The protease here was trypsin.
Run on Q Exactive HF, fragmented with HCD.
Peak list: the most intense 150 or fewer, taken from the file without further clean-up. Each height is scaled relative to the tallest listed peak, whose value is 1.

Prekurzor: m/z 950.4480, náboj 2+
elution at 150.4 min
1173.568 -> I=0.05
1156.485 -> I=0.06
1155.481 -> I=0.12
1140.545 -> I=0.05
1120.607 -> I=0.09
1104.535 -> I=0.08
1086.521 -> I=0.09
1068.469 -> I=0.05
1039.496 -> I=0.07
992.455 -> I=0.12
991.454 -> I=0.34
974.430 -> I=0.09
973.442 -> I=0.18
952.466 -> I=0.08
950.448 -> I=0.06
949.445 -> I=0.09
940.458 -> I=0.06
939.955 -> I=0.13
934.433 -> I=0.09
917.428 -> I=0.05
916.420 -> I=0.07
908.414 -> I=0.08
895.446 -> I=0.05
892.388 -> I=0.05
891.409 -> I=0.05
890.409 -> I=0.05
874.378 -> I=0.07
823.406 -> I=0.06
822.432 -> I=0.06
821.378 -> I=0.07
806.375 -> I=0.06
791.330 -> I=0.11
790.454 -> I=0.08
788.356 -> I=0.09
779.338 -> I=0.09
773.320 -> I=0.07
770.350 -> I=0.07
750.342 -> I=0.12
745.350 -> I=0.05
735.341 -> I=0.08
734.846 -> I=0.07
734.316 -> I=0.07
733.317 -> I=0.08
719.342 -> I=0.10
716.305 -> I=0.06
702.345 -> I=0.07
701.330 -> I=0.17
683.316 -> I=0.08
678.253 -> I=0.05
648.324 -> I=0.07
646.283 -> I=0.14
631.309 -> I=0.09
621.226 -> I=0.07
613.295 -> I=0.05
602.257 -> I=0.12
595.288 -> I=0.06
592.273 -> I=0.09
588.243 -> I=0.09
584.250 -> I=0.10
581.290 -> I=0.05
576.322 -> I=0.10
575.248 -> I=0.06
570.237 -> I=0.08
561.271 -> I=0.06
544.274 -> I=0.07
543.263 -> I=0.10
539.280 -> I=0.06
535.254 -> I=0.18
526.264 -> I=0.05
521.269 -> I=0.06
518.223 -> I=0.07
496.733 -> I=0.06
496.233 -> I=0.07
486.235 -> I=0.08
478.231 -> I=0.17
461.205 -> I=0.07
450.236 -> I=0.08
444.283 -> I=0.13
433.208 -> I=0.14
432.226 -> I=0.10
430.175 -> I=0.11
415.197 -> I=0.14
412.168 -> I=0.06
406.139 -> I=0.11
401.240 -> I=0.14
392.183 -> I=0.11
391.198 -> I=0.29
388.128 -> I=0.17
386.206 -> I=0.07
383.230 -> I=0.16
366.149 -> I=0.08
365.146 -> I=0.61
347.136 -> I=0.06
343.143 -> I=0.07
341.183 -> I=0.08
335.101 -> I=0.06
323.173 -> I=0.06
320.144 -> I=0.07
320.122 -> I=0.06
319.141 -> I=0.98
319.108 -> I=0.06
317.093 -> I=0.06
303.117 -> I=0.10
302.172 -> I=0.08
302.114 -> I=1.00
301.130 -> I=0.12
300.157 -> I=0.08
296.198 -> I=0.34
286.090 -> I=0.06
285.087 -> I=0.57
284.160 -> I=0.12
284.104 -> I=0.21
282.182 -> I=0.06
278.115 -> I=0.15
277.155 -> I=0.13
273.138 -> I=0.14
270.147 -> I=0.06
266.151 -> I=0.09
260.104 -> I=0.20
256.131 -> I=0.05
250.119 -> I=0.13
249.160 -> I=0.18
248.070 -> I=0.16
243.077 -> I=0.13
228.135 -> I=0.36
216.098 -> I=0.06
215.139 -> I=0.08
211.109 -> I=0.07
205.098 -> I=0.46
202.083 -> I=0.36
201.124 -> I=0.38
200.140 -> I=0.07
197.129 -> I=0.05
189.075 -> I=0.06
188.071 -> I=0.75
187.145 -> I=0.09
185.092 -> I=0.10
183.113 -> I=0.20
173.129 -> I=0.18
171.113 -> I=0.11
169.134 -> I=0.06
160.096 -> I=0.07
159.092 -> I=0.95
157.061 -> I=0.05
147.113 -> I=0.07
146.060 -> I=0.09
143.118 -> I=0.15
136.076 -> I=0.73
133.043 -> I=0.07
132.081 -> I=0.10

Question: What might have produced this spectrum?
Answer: VTISC(+57.02)SASQGISNYLNW
Confidence in the match: 0.99

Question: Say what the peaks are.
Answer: 205.098 [y1]; 319.141 [y2]; 432.226 [y3]; 595.288 [y4]; 201.124 [b2]; 401.240 [b4]; 561.271 [b5]; 719.342 [b7]; 806.375 [b8]; 934.433 [b9]; 991.454 [b10]; 1104.535 [b11]; 301.130 [y2-H2O]; 302.114 [y2-NH3]; 415.197 [y3-NH3]; 779.338 [y6-NH3]; 183.113 [b2-H2O]; 296.198 [b3-H2O]; 383.230 [b4-H2O]; 543.263 [b5-H2O]; 701.330 [b7-H2O]; 788.356 [b8-H2O]; 916.420 [b9-H2O]; 973.442 [b10-H2O]; 974.430 [b10-NH3]; 1086.521 [b11-H2O]; 1173.568 [b12-H2O]; 173.129 [a2]; 950.448 [precursor(2+)]; 143.118 [internal-GI-CO]; 171.113 [internal-GI]; 187.145 [internal-TI-CO]; 197.129 [internal-TI-H2O]; 200.140 [internal-LN-CO]; 202.083 [internal-SN]; 215.139 [internal-TI]; 216.098 [internal-SQ]; 228.135 [internal-LN]; 248.070 [internal-SC(+57.02)]; 249.160 [internal-YL-CO]; 250.119 [internal-NY-CO]; 277.155 [internal-YL]; 278.115 [internal-NY]; 284.160 [internal-TIS-H2O]; 302.172 [internal-TIS]; 317.093 [internal-SC(+57.02)S-H2O]; 319.108 [internal-C(+57.02)SA]; 335.101 [internal-SC(+57.02)S]; 347.136 [internal-SNY-H2O]; 365.146 [internal-SNY]; 386.206 [internal-SQGI]; 391.198 [internal-NYL]; 406.139 [internal-SC(+57.02)SA]; 478.231 [internal-ISNY]; 133.043 [imm(C(cam))]; 136.076 [imm(Y)]; 159.092 [imm(W)]; 160.096 [imm(W) 13C]; 303.117 [y2-NH3 13C]; 320.144 [y2 13C]; 366.149 [internal-SNY 13C]; 917.428 [b9-H2O 13C]; 992.455 [b10 13C]

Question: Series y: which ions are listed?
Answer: y1, y2, y3 and y4.